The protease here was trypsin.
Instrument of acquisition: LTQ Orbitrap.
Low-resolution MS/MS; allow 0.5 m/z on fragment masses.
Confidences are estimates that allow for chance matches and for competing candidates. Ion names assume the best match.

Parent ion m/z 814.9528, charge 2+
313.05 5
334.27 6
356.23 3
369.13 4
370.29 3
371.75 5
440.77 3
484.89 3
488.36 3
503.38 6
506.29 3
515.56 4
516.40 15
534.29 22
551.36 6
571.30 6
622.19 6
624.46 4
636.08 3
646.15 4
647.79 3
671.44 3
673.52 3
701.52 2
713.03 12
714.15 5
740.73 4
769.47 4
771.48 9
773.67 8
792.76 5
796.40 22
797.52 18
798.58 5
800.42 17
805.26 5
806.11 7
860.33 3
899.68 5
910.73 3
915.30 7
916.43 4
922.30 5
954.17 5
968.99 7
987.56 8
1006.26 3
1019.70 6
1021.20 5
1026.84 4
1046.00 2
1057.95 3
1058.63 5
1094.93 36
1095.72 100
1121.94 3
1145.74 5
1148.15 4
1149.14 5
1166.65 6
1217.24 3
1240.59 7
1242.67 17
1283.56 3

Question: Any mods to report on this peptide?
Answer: Yes. To report: a heavy SILAC label on K16.

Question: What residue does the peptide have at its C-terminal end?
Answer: K = lysine.

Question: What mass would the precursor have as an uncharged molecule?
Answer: 1627.891 Da, found by subtracting 1.00728 from the m/z and multiplying the difference by 2.

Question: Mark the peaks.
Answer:
571.30	y5
800.42	y8
899.68	y9
1095.72	y11
1242.67	y12
534.29	b5
987.56	b10
1058.63	b11
1145.74	b12
624.46	y6-H2O
713.03	y14-H2O 2+
369.13	b4-H2O
516.40	b5-H2O
1240.59	b13-H2O
506.29	a5

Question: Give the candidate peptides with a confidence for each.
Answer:
1. ADSLFPVVSAASIFAK[Label:13C(6)] (very strong, 99%)

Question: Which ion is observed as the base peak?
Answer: m/z 1095.72 is y11: the last 11 residues (PVVSAASIFAK), charge 1+.

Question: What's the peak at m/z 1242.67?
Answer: Ion y12 is the peak at m/z 1242.67: the last 12 residues (FPVVSAASIFAK), charge 1+.

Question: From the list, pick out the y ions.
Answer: y5, y8, y9, y11 and y12.